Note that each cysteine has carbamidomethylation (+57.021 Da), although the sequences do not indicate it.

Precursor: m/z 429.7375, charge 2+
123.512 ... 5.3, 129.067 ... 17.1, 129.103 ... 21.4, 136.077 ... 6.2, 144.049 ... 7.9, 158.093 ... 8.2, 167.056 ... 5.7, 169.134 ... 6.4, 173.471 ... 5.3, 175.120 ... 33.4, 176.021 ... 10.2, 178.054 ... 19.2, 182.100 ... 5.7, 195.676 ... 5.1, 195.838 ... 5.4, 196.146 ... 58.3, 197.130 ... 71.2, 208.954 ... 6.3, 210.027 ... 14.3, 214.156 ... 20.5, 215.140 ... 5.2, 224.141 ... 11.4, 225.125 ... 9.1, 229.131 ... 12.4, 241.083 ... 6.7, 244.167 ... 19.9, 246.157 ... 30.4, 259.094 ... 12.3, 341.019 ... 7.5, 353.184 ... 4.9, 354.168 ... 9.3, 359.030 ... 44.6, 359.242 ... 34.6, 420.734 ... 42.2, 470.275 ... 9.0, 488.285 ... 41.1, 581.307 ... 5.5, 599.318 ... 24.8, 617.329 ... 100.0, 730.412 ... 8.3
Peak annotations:
| m/z | ion |
|---|---|
| 175.120 | y(1)+ |
| 246.157 | y(2)+ |
| 359.242 | y(3)+ |
| 488.285 | y(4)+ |
| 617.329 | y(5)+ |
| 730.412 | y(6)+ |
| 158.093 | y(1)-NH3+ |
| 229.131 | y(2)-NH3+ |
| 470.275 | y(4)-H2O+ |
| 599.318 | y(5)-H2O+ |
| 224.141 | b(2)-H2O+ |
| 225.125 | b(2)-NH3+ |
| 353.184 | b(3)-H2O+ |
| 354.168 | b(3)-NH3+ |
| 214.156 | a(2)+ |
| 420.734 | prec-H2O++ |
| 241.083 | int. EE-H2O |
| 259.094 | int. EE |
Proposed peptide: QIEELAR
Probability: 99%
Mods: none; Monoisotopic mass: 857.4607 Da; Precursor error: -0.3 ppm; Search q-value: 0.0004; Taxon: Kuenenia stuttgartiensis; Order not fixed by the main ion series: none

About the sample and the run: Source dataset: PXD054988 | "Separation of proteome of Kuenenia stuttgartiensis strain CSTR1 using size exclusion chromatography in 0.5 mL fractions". This one is from Candidatus Kuenenia stuttgartensis. Experimental condition: run type: fraction series; strain: CSTR1; material: cell extract; extract: size exclusion fraction F18 (0.5 mL); fraction: F18. Cleavage enzyme: trypsin. Mass spectrometer Orbitrap Fusion, fragmentation HCD.